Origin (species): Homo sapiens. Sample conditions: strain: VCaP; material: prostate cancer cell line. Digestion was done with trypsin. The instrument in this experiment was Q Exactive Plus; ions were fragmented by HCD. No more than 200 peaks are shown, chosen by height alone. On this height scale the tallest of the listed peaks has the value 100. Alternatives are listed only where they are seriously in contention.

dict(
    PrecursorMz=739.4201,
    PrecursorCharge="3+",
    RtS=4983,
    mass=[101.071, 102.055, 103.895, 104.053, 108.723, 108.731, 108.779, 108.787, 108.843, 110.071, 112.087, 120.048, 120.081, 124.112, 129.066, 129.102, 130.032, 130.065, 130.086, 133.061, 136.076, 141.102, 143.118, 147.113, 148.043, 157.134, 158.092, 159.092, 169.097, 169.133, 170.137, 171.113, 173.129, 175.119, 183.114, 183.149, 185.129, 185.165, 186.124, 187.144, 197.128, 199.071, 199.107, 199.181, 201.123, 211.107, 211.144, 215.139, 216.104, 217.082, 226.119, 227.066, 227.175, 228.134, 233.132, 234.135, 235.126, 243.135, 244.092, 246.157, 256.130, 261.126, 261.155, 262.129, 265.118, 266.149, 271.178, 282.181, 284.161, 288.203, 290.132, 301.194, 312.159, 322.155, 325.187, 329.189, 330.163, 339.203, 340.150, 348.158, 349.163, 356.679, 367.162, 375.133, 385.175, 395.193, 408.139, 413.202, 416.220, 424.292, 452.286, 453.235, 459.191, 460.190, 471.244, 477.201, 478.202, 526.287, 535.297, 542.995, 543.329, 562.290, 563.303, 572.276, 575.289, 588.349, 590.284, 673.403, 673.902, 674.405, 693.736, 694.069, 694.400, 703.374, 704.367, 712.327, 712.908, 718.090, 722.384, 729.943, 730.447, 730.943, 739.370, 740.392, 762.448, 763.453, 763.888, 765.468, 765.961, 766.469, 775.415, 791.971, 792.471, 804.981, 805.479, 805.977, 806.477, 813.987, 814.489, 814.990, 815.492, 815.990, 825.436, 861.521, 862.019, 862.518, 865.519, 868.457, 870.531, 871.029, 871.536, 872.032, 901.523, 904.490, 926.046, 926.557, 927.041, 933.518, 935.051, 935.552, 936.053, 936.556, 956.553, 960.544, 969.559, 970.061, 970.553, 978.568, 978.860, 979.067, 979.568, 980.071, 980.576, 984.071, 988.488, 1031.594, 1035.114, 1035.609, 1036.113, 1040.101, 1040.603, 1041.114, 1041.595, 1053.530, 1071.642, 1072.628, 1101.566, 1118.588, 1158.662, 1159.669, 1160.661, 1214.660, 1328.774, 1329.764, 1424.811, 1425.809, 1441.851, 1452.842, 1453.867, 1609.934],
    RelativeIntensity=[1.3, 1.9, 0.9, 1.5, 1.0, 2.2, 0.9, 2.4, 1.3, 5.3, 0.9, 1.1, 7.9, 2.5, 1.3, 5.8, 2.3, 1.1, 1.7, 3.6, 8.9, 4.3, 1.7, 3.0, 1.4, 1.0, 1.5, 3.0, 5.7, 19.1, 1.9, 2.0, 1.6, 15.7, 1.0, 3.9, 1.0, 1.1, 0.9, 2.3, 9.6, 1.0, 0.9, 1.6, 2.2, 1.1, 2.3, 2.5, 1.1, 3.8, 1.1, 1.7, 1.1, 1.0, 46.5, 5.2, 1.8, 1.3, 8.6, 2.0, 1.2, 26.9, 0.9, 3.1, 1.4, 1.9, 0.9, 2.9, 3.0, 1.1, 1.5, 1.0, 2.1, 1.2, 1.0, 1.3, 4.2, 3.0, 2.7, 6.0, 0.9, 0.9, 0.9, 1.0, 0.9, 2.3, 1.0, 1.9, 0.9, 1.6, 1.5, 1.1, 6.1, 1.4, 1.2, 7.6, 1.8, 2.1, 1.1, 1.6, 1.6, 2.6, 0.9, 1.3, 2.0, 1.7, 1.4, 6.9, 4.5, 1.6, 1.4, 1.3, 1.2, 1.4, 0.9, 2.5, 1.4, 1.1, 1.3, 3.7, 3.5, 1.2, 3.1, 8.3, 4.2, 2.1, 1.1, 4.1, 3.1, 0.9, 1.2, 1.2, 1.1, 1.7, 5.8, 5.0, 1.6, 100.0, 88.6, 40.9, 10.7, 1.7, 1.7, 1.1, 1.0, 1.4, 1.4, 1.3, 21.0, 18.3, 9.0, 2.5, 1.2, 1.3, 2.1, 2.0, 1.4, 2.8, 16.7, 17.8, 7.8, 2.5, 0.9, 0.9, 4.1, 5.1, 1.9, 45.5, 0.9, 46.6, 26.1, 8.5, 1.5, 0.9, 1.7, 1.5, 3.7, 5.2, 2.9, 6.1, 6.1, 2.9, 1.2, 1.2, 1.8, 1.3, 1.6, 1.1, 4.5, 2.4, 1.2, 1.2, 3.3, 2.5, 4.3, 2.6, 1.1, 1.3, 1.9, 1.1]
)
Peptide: M(+15.99)LSELPALGISGIRPTYILR
Certainty: 99%
Mods: oxidation on M1; Calculated monoisotopic mass: 2215.2399 Da; Observed mass: 2215.238 Da
Ion assignments: 102.055 [immonium E], 104.053 [immonium M], 112.087 [immonium R-NH3], 120.048 [a1], 136.076 [immonium Y], 141.102 [int PA-CO], 143.118 [int LG-CO], 157.134 [int AL-CO], 158.092 [y1-NH3], 169.097 [int PA], 171.113 [int LG], 173.129 [int LS-CO], 175.119 [y1], 183.114 [int LS-H2O], 183.149 [int LP-CO], 185.129 [int AL], 197.128 [b2-CH4SO], 199.071 [int SE-H2O], 199.107 [int PT], 199.181 [int IL-CO], 201.123 [int LS], 211.144 [int LP], 215.139 [int EL-CO], 217.082 [int SE], 227.175 [int IL], 233.132 [a2], 234.135 [a2 M+1], 243.135 [int EL], 261.126 [b2], 262.129 [b2 M+1], 265.118 [int TY], 271.178 [y2-NH3], 282.181 [int LPA], 284.161 [b3-CH4SO], 288.203 [y2], 330.163 [int LSE], 339.203 [int PALG], 348.158 [b3], 349.163 [b3 M+1], 413.202 [b4-CH4SO], 452.286 [int PALGI], 459.191 [b4-H2O], 460.190 [b4-H2O M+1], 477.201 [b4], 478.202 [b4 M+1], 526.287 [b5-CH4SO], 562.290 [a5], 572.276 [b5-H2O], 588.349 [y10²⁺], 590.284 [b5], 673.403 [y12²⁺], 673.902 [y12²⁺ M+1], 674.405 [y12²⁺ M+2], 718.090 [p-CH4SO³⁺], 729.943 [y13²⁺], 730.447 [y13²⁺ M+1], 730.943 [y13²⁺ M+2], 762.448 [y6], 763.453 [y6 M+1], 765.468 [y14²⁺], 804.981 [y15-H2O²⁺], 805.479 [y15-NH3²⁺], 805.977 [y15-NH3²⁺ M+1], 806.477 [y15-NH3²⁺ M+2], 813.987 [y15²⁺], 814.489 [y15²⁺ M+1], 814.990 [y15²⁺ M+2], 815.492 [y15²⁺ M+3], 861.521 [y16-H2O²⁺], 862.019 [y16-H2O²⁺ M+1], 862.518 [y16-H2O²⁺ M+2], 870.531 [y16²⁺], 871.029 [y16²⁺ M+1], 871.536 [y16²⁺ M+2], 872.032 [y16²⁺ M+3], 901.523 [y7-NH3], 926.046 [y17-H2O²⁺], 935.051 [y17²⁺], 935.552 [y17²⁺ M+1], 936.053 [y17²⁺ M+2], 936.556 [y17²⁺ M+3], 969.559 [y18-H2O²⁺], 970.061 [y18-H2O²⁺ M+1], 978.568 [y18²⁺], 979.067 [y18²⁺ M+1], 979.568 [y18²⁺ M+2], 980.071 [y18²⁺ M+3], 1035.114 [y19²⁺], 1035.609 [y19²⁺ M+1], 1036.113 [y19²⁺ M+2], 1158.662 [y10-NH3], 1159.669 [y10-NH3 M+1], 1328.774 [y12-NH3], 1441.851 [y13-NH3], 1609.934 [y15-NH3]